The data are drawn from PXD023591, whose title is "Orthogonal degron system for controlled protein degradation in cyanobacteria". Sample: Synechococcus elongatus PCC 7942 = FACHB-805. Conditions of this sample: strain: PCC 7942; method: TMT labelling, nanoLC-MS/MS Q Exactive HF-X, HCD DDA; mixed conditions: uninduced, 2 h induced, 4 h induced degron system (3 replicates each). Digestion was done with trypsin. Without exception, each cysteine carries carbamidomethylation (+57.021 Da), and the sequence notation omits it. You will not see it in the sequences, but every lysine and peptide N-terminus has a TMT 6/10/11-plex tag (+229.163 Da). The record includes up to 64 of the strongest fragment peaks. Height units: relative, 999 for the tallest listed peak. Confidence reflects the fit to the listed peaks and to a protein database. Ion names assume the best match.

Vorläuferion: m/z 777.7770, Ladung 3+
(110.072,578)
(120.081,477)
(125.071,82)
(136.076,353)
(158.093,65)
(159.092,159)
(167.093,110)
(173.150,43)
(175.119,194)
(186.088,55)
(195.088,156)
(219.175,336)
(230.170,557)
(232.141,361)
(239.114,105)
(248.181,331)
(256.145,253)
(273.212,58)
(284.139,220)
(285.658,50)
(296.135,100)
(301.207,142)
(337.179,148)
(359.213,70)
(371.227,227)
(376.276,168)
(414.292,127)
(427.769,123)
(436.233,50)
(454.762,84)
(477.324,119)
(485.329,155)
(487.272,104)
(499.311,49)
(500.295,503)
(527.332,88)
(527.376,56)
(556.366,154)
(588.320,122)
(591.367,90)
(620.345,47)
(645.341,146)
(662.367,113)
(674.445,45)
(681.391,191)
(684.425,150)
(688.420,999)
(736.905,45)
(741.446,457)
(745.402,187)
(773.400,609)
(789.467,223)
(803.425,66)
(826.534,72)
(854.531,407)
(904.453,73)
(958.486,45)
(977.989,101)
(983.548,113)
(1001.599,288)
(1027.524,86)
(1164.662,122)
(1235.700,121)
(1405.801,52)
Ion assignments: imm. H 110.072, imm. F 120.081, imm. Y 136.076, int. QG-CO 158.093, int. GH-CO 167.093, int. QG 186.088, int. GH 195.088, whole tag 230.170, int. HT 239.114, a1+ 273.212, int. GHT 296.135, b1+ 301.207, y1+ 376.276, b2+ 414.292, y6-H2O++ 454.762, y2+ 477.324, b3+ 485.329, b4+ 556.366, y3+ 591.367, b5+ 684.425, y4+ 688.420, b6+ 741.446, y5+ 789.467, a7+ 826.534, b7+ 854.531, y7+ 983.548, b8+ 1001.599, b9+ 1164.662, b10+ 1235.700, b12+ 1405.801
Likeliest peptide: AIAAQGLFYAIGHTPNTK
Posterior probability: 0.99
Modified residues: only the fixed ones; Molecular formula: C102[13C]8H173N25[15N]2O28; Calculated mass: 2330.3152 Da; Precursor error: -2.6 ppm; Share of listed intensity explained: 56%; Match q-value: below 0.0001; Order taken from the database: none